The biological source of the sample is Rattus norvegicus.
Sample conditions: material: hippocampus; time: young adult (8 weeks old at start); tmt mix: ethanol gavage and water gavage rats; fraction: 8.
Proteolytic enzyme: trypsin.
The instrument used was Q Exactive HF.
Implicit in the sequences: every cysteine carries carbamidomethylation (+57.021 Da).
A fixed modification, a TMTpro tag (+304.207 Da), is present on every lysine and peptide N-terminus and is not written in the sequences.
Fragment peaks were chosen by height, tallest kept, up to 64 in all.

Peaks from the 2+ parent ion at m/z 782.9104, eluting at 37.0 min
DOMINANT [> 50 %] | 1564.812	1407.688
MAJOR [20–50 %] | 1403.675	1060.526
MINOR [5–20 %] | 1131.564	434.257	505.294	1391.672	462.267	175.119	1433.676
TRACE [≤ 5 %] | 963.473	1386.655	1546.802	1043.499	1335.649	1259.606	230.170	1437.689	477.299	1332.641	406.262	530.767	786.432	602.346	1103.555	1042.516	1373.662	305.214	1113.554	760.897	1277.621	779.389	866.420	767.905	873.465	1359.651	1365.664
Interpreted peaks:
175.12 y1
305.21 whole tag
406.26 a1
434.26 b1
462.27 y4
477.30 a2
505.29 b2
530.77 y10++
602.35 b3
779.39 y7
786.43 b5
866.42 y8
873.47 b6
963.47 y9
1042.52 y10-H2O
1043.50 y10-NH3
1060.53 y10
1103.56 b8
1113.55 y11-H2O
1131.56 y11
1259.61 b10-H2O
1277.62 b10
1564.81 prec
Suggested sequence: EAPPSSTESSIR
Probability correct: 0.99
Chemical formula: C59[13C]7H110N16[15N]2O25
Share of listed intensity explained: 57%
Cleavages seen: 9 of 11
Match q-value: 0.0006
Protein's organism: Rattus norvegicus
Precursor neutral mass: 1563.806 Da
Residues the ladder does not order: T7-E8